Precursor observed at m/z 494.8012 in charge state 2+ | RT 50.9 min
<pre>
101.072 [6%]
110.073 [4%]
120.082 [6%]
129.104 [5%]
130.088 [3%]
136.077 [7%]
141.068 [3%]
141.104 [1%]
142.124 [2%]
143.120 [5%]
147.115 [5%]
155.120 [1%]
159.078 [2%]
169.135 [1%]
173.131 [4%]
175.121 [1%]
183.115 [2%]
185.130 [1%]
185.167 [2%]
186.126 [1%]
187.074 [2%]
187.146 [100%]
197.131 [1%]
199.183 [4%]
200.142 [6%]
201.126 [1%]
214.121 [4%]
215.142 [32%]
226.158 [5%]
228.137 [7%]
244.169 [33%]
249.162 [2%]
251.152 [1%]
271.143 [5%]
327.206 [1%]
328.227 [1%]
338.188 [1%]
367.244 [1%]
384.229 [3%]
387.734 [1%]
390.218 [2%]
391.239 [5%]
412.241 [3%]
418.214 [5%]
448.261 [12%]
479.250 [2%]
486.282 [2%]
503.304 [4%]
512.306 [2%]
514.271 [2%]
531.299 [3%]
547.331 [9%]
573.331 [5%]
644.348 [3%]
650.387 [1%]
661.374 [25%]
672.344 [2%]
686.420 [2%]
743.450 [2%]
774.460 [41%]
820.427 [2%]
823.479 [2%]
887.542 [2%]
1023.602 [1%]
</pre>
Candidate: TLINVGFPK
Confidence: 0.99
Modifications: none; Cleavages seen: 8 of 8; From protein: DUF4097 family beta strand repeat protein (KII88_04085, A0AB35FYN7); Position in protein: 246-254; Taxon: Leuconostoc gelidum
Fragment annotation: 147.12: y1 +K, 244.17: y2 +P, 391.24: y3 +F, 448.26: y4 +G, 547.33: y5 +V, 661.37: y6 +N, 774.46: y7 +I, 387.73: y7^2, 887.54: y8 +L, 215.14: b2 +TL, 328.23: b3 +I, 129.10: y1-18, 130.09: y1-17, 226.16: y2-18, 644.35: y6-17, 197.13: b2-18, 187.15: a2, 186.13: internal-NV-28, 200.14: internal-IN-28, 214.12: internal-NV, 228.14: internal-IN, 271.14: internal-NVG, 327.21: internal-INV, 384.23: internal-INVG, 418.21: internal-NVGF, 120.08: immonium F

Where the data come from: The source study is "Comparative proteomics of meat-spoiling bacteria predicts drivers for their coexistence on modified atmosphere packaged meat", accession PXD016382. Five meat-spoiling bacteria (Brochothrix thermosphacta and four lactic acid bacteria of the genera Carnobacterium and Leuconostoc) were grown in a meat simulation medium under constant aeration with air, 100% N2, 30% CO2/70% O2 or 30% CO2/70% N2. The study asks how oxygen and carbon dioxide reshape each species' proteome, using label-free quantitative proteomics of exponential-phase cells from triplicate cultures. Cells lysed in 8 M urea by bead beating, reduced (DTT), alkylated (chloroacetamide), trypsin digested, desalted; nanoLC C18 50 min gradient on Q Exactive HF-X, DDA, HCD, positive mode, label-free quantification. The protease here was trypsin. Instrument and fragmentation method: Q Exactive HF-X, HCD.